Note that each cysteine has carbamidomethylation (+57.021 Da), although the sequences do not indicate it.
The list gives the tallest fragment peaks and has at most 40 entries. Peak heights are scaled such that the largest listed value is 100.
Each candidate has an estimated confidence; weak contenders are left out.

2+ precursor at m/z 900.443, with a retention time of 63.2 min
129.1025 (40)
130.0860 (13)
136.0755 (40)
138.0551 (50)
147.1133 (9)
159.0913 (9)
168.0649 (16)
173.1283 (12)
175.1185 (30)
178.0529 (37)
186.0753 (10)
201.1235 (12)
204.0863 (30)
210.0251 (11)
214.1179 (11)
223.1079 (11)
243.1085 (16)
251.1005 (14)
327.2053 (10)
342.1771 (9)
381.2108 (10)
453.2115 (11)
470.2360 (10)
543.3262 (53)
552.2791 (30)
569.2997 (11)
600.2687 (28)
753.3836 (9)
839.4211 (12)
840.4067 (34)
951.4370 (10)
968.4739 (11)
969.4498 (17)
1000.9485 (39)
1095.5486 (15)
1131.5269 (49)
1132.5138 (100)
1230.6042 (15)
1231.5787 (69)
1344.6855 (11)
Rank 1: VNQNLVYESGSLN(+0.98)FSK (fairly confident, 90%)
PTMs: deamidation on N13
Calculated monoisotopic mass: 1798.8737 Da
Share of listed intensity explained: 50%
Cleavages seen: 9 of 15
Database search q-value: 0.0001
Protein: Apolipoprotein B-100 (APOB, P04114)
Protein positions: 2970-2985
Taxon: Homo sapiens
Residues whose order the peaks leave open: V1-N2, N4-L5, G10-N13, F14-S15
Matched peaks: 129.1025 y1-H2O, 130.0860 y1-NH3, 136.0755 immonium Y, 147.1133 y1, 173.1283 SL-CO internal, 201.1235 SL internal, 214.1179 b2, 243.1085 NQ internal, 342.1771 b3, 381.2108 y3, 470.2360 NQNL internal, 552.2791 b5-NH3, 569.2997 b5, 753.3836 y7, 840.4067 y8, 951.4370 y9-H2O, 969.4498 y9, 1132.5138 y10, 1231.5787 y11

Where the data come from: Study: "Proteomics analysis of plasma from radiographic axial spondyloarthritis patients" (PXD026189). In terms of species, the sample is from Homo sapiens. The sample: material: depleted plasma; treatment: adalimumab; clinical group: axial spondyloarthritis, non-responder. Protein cleavage by trypsin. Tandem mass spectra were obtained on Q Exactive HF.